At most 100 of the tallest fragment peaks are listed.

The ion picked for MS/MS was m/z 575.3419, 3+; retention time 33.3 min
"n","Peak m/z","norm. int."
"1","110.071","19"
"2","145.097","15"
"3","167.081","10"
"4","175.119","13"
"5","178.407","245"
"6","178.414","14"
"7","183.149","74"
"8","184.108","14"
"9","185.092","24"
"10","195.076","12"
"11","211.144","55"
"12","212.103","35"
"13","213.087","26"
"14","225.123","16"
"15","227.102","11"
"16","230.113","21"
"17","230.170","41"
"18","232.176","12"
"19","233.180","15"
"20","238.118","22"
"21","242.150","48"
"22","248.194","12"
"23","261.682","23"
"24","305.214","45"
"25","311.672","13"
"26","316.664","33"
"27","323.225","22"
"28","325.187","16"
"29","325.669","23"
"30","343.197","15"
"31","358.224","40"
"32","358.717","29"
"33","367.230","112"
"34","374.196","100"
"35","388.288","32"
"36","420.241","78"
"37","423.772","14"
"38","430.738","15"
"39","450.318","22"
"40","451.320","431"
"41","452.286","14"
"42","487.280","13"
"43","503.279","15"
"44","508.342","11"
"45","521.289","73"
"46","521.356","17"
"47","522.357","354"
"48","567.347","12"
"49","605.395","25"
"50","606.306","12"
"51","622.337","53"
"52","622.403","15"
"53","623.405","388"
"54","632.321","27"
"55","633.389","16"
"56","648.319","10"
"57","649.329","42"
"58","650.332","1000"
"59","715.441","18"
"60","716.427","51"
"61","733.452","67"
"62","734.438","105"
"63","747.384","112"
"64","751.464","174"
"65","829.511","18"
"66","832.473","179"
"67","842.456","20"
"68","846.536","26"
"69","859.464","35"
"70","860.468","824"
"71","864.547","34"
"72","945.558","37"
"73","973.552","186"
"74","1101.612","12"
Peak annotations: 451.32 -> y1 +K(+304.21), 522.36 -> y2 +A, 261.68 -> y2++, 623.41 -> y3 +T, 751.46 -> y4 +Q, 864.55 -> y5 +I, 420.24 -> b1 +(+304.21)-D, 521.29 -> b2 +T, 650.33 -> b3 +E, 747.38 -> b4 +P, 860.47 -> b5 +L, 973.55 -> b6 +I, 1101.61 -> b7 +Q, 605.40 -> y3-H2O, 733.45 -> y4-H2O, 734.44 -> y4-NH3, 367.23 -> y4-H2O++, 846.54 -> y5-H2O, 423.77 -> y5-H2O++, 503.28 -> b2-H2O, 632.32 -> b3-H2O, 842.46 -> b5-H2O, 622.34 -> a3, 832.47 -> a5, 945.56 -> a6, 183.15 -> internal PL-CO, 211.14 -> internal PL, 212.10 -> internal QT-H2O, 227.10 -> internal EP, 230.11 -> internal QT, 242.15 -> internal IQ, 325.19 -> internal IQT-H2O, 343.20 -> internal IQT, 452.29 -> internal PLIQ, 305.21 -> intact tag
Suggested sequence: (+304.21)-DTEPLIQTAK(+304.21)
ID confidence: 99%
Chemical formula: C64[13C]14H132N14[15N]4O24
Monoisotopic mass: 1723.0013 Da
Matched intensity: 81%
Bond coverage: 9 of 9
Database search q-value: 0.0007
From protein: T-complex protein 1 subunit epsilon (CCT5, P48643)
Residues: 161-170
Order taken from the database: none

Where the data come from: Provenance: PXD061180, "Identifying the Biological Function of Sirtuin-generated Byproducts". Origin (species): Homo sapiens. Sample conditions: strain: HCT116; material: cell lysate; extract: soluble fraction after 48-58 °C heat gradient; multiplexed treatments: water control, O-acetyl-ADP-ribose, ADP-ribose, nicotinamide, NAD, AMP (1 mM each). Digestion protease: trypsin. Instrument: Orbitrap Fusion Lumos (fragmentation by HCD).